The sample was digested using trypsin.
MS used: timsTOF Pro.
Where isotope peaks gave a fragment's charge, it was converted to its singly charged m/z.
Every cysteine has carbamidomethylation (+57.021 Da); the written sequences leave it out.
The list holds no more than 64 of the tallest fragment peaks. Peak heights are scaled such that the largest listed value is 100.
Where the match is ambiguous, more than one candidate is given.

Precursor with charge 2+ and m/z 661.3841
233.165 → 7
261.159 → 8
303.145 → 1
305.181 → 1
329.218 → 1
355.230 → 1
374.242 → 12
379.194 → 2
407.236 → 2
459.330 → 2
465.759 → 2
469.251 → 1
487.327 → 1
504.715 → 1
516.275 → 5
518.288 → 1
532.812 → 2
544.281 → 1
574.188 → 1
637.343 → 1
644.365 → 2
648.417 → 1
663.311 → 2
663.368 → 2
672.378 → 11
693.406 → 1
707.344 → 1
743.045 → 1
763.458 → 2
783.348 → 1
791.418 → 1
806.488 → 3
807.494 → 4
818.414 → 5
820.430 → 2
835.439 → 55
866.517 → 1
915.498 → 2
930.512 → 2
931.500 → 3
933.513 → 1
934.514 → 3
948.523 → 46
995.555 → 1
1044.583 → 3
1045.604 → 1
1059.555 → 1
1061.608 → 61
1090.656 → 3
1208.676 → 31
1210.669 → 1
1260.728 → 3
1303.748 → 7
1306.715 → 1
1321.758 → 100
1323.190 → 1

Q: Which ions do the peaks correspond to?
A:
305.181 → y3
516.275 → y5
672.378 → y6
835.439 → y7
948.523 → y8
1061.608 → y9
1208.676 → y10
261.159 → b2
374.242 → b3
487.327 → b4
806.488 → b6
818.414 → y7-NH3
930.512 → y8-H2O
931.500 → y8-NH3
465.759 → y8-H2O^2
1044.583 → y9-NH3
233.165 → a2
459.330 → a4
1321.758 → precursor
469.251 → int. RPNT

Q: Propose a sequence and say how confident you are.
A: {"LFLIYRPNTGK": "99%"}

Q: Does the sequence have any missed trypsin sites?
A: No missed sites.

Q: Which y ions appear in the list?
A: y3, y5, y6, y7, y8, y9 and y10.